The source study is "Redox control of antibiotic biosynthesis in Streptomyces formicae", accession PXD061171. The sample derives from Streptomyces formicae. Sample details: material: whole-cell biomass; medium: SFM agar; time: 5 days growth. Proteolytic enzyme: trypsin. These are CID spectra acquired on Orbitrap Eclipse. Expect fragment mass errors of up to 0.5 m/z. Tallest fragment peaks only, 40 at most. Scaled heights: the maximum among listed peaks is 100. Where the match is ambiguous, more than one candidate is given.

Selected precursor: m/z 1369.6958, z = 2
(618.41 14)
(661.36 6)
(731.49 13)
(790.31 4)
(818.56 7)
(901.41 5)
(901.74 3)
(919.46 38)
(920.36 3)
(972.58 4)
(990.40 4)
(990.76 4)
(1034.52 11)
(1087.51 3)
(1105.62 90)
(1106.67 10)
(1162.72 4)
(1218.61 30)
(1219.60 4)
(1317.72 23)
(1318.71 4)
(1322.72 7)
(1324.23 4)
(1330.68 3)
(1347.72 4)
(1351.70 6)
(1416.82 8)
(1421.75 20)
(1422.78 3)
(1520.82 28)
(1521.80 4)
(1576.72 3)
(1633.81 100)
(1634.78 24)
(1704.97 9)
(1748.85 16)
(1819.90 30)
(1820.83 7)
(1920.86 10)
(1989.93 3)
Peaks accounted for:
  661.36 y6
  790.31 y7
  919.46 y8
  1034.52 y9
  1218.61 y11
  1317.72 y12
  1416.82 y13
  1576.72 y14
  1633.81 y15
  1748.85 y16
  1819.90 y17
  1920.86 y18
  618.41 b3
  731.49 b4
  818.56 b5
  990.76 b7
  1162.72 b9
  1322.72 b10
  1421.75 b11
  1520.82 b12
  1704.97 b14
  1989.93 y19-H2O
  972.58 b7-H2O
  1105.62 b8 or y10
  920.36 y8 isotope
  1219.60 y11 isotope
  1318.71 y12 isotope
  1422.78 b11 isotope
  1521.80 b12 isotope
  1634.78 y15 isotope
  1820.83 y17 isotope
Assignment: [TMTpro]-ALELSTADGC[Carbamidomethyl]VVIADEESTANLR
Certainty: 99%
Modifications: a TMTpro tag on the N-terminus and carbamidomethylation on C10; Formula: C108[13C]7H193N29[15N]2O43S; Monoisotopic mass: 2737.3765 Da; Precursor mass error: +0.2 ppm; Explained intensity: 93%; Bonds covered: 14 of 22; Protein match: TldE/PmbA family protein, Actinobacterial subgroup (KY5_1722, A0A291Q4N7); Protein positions: 15-37; Protein's organism: Streptomyces formicae; Order not shown by the fragments: A1-E3, I13-A14, S18-R23